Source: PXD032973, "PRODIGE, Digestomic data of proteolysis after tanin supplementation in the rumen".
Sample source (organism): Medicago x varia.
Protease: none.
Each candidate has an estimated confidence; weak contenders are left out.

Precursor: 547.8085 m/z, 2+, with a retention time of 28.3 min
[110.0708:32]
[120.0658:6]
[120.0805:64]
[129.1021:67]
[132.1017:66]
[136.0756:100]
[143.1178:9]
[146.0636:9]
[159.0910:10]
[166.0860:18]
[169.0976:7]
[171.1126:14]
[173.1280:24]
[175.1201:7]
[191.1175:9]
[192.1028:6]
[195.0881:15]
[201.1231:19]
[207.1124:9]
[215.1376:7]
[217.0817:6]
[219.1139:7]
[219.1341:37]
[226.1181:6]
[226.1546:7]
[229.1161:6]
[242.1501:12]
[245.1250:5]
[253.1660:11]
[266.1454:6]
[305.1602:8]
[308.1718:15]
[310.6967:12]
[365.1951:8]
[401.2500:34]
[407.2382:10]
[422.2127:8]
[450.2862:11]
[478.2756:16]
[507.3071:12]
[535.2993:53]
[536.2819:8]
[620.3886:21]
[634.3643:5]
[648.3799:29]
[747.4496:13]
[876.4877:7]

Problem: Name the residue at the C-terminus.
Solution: Leucine or isoleucine, symbol L/I.

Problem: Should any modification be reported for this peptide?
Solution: Negative.

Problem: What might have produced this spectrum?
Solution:
#1 LGAVHGIVESL [0.90]

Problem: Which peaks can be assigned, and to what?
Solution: 110.0708 is Imm-H; 132.1017 is y1; 143.1178 is a2; 171.1126 is b2; 201.1231 is y2-H2O; 219.1341 is y2; 242.1501 is b3; 308.1718 is int(AVH); 365.1951 is int(GAVH); 407.2382 is int(VHGI); 478.2756 is b5; 535.2993 is b6; 620.3886 is a7; 648.3799 is b7; 747.4496 is b8; 876.4877 is b9